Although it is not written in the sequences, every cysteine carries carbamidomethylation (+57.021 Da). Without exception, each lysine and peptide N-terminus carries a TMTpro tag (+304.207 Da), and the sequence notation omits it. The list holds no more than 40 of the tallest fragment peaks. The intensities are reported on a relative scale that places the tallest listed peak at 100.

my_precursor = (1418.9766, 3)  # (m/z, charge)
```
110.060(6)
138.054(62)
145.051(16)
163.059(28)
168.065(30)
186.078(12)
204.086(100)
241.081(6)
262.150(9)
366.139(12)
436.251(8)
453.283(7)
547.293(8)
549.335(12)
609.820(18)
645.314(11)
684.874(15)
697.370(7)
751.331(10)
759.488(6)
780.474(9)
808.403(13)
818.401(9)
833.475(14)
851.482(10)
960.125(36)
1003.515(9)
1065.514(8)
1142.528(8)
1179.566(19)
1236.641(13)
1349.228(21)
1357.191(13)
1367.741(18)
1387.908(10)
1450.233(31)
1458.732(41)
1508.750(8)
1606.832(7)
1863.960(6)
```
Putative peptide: MLN(HexNAc2Hex7)TSSLLEQLNEQFNWVSR with an M+1 precursor
Est. probability: 90%
Close rivals: none
Mods: an N-glycan of composition HexNAc2Hex7 on N3
Molecular formula: C171[13C]7H286N32[15N]2O82S
Theoretical neutral mass: 4252.9151 Da
Cleavages seen: 6 of 19
Source protein: Clusterin (CLU, P10909)
Protein positions: 352-371
Species: Homo sapiens
Measured neutral mass: 4253.908 Da (M+1 peak)
Order taken from the database: N3-N12, E13-Q14, F15-N16, W17-V18, S19-R20
Fragment assignments:
ox HexNAc fragment 138.054
ox HexNAc-2H2O 168.065
ox HexNAc-H2O 186.078
ox HexNAc 204.086
y2 262.150
ox HexHexNAc 366.139
b1 436.251
y4 547.293
b2 549.335
y6 808.403
y8 1065.514
Y0++ 1357.191
Y1++ 1458.732

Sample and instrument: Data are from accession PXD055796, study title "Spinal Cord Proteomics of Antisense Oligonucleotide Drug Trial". The sample was taken from Homo sapiens. Sample details: run type: fraction series; material: spinal cord tissue; extract: high-pH reversed-phase peptide fraction; fraction: 28. The sample was digested using trypsin. Setup: Orbitrap Astral, HCD.